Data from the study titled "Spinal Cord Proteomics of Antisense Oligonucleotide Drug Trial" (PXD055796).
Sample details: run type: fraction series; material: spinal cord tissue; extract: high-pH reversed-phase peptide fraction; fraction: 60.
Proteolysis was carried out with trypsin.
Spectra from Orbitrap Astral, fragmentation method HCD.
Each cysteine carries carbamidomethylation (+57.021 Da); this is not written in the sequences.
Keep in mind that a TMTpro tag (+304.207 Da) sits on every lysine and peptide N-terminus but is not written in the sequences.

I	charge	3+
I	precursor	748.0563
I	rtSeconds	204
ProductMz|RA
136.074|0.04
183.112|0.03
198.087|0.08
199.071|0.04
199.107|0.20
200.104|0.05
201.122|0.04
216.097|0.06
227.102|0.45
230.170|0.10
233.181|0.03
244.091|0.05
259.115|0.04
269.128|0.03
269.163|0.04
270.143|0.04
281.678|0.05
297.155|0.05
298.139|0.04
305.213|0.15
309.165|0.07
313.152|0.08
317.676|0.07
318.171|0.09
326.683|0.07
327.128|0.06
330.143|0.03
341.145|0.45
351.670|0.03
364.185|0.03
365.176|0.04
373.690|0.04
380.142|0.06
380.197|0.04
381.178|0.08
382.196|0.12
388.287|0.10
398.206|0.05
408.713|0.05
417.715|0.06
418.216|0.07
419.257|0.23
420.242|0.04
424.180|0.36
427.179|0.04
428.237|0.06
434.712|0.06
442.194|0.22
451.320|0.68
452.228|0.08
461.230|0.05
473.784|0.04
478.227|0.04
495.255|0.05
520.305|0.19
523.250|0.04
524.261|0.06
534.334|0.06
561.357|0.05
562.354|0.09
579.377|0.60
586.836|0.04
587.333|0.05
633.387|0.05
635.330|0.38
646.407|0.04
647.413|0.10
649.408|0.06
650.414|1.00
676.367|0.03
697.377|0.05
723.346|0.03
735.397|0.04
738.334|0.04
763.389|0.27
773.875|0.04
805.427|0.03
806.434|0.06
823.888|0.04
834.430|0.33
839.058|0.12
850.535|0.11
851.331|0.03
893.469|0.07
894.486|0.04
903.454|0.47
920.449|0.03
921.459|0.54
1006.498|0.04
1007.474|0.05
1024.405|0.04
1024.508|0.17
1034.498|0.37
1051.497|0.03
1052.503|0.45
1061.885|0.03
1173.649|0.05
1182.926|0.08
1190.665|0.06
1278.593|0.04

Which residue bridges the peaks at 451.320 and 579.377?
The gap amounts to 128.057; the matching residue is glutamine (Q) at residue mass 128.059.

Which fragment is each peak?
| m/z | ion |
|---|---|
| 451.32 | y1 |
| 579.38 | y2 |
| 650.41 | y3 |
| 850.54 | y5 |
| 1190.67 | y8 |
| 419.26 | b1 |
| 520.31 | b2 |
| 635.33 | b3 |
| 763.39 | b4 |
| 834.43 | b5 |
| 921.46 | b6 |
| 1052.50 | b7 |
| 1278.59 | b9 |
| 562.35 | y2-17 |
| 281.68 | y2-17^2 |
| 633.39 | y3-17 |
| 473.78 | y6-18^2 |
| 1173.65 | y8-17 |
| 586.84 | y8-18^2 |
| 587.33 | y8-17^2 |
| 903.45 | b6-18 |
| 1034.50 | b7-18 |
| 735.40 | a4 |
| 806.43 | a5 |
| 893.47 | a6 |
| 1024.51 | a7 |
| 183.11 | int(TV-18) |
| 198.09 | int(NT-18) |
| 199.11 | int(PE-28) |
| 200.10 | int(QA) |
| 201.12 | int(TV) |
| 216.10 | int(NT) |
| 227.10 | int(PE) |
| 244.09 | int(DQ) |
| 341.15 | int(PEN) |
| 442.19 | int(PENT) |
| 305.21 | tag ion |

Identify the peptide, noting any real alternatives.
NTDQASMPENTVAQK (confidence 99%)

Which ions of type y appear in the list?
y1, y2, y3, y5 and y8.

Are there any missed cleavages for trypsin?
No.

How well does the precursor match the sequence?
Calculated m/z 748.0592 implies an error of -3.8 ppm.

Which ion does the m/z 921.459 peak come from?
m/z 921.459 = b6; the first 6 residues (NTDQAS), charge 1+.